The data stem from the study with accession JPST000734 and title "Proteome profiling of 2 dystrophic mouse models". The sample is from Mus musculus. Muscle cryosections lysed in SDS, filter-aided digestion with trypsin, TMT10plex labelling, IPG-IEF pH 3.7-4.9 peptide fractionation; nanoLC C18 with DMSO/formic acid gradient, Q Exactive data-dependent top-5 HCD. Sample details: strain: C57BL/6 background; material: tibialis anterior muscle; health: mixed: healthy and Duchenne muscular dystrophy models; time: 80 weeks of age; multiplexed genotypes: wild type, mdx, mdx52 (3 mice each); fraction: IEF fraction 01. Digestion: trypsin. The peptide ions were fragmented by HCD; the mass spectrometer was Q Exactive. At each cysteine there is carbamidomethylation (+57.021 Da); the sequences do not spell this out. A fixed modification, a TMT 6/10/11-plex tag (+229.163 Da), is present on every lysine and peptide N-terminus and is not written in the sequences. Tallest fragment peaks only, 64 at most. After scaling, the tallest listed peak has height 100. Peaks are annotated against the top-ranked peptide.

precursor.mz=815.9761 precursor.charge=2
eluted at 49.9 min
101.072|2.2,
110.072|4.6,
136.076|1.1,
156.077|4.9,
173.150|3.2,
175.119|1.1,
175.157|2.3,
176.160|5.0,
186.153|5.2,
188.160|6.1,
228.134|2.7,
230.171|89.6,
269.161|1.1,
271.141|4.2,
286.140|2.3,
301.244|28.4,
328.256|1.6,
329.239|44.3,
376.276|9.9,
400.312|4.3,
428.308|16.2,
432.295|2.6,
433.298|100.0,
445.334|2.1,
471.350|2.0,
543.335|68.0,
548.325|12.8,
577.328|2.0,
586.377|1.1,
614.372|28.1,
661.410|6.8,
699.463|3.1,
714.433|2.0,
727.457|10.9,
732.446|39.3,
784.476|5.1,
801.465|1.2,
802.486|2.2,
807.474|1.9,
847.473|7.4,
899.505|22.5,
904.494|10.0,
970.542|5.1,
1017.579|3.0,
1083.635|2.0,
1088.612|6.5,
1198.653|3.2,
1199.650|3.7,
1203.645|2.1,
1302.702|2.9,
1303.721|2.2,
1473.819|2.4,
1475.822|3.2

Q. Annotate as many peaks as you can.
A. 376.276 y1 +K; 433.298 y2 +G; 548.325 y3 +D; 661.410 y4 +I; 732.446 y5 +A; 847.473 y6 +N[+0.9840]; 904.494 y7 +G; 1017.579 y8 +L; 1088.612 y9 +A; 1203.645 y10 +D; 1302.702 y11 +V; 329.239 b1 +V; 428.308 b2 +V; 543.335 b3 +D; 614.372 b4 +A; 727.457 b5 +L; 784.476 b6 +G; 899.505 b7 +N[+0.9840]; 970.542 b8 +A; 1083.635 b9 +I; 1198.653 b10 +D; 714.433 y5-H2O; 301.244 a1; 400.312 a2; 586.377 a4; 699.463 a5; 286.140 VDA internal; 230.171 intact tag; 1199.650 b10 13C

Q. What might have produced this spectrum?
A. VVDALGN[+0.9840]AIDGK
Reliability: 99%

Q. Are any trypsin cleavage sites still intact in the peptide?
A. No missed cleavages.

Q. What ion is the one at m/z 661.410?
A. The ion y4 accounts for m/z 661.410: the last 4 residues (IDGK), charge 1+.

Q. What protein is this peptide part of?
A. ATP synthase F(1) complex subunit alpha, mitochondrial (Atp5f1a, Q03265), residues 150 to 161.